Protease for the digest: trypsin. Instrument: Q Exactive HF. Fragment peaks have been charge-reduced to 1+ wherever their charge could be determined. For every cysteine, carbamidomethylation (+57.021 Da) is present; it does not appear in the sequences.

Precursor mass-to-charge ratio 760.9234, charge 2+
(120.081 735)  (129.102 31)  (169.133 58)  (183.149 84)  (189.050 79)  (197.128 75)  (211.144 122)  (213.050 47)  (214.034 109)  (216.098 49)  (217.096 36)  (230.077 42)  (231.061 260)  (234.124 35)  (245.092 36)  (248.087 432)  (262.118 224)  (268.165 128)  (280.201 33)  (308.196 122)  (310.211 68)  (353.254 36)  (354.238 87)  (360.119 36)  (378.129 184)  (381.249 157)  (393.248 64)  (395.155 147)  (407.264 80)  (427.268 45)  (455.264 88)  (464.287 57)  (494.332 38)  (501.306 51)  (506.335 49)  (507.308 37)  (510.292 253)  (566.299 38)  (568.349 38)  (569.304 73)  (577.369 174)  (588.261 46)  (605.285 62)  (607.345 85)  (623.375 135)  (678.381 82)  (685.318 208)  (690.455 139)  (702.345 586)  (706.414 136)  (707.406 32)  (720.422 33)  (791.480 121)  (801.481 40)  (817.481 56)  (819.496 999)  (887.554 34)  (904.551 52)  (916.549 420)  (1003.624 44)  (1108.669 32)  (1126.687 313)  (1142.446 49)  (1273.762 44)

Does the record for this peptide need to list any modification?
The answer is no.

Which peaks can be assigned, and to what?
248.087 y2+, 395.155 y3+, 702.345 y6+, 211.144 b2+, 310.211 b3+, 407.264 b4+, 506.335 b5+, 577.369 b6+, 690.455 b7+, 819.496 b8+, 916.549 b9+, 1126.687 b11+, 1273.762 b12+, 230.077 y2-H2O+, 231.061 y2-NH3+, 378.129 y3-NH3+, 588.261 y5-NH3+, 685.318 y6-NH3+, 801.481 b8-H2O+, 1108.669 b11-H2O+, 183.149 a2+, 169.133 PV-CO internal, 197.128 PV internal, 234.124 FN-CO internal, 262.118 FN internal, 268.165 PVA internal, 308.196 PPL internal, 381.249 PVAL internal, 393.248 PVPV internal, 455.264 PPLF internal, 464.287 PVPVA internal, 510.292 PVALE internal, 569.304 PPLFN internal, 607.345 PVALEP internal, 120.081 imm(F)

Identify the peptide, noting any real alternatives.
LPVPVALEPPLFND
Posterior probability: 99%

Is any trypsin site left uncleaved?
The peptide contains none.

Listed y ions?
y2, y3 and y6.

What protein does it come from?
(thale cress) hypothetical protein (AT9943_LOCUS23038, A0A7G2FJQ5), residues 216 to 229 (not unique: other genes encoding it, 3).

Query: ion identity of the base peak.
The signal at m/z 819.496 corresponds to b8+, namely the first 8 residues (LPVPVALE), charge 1+.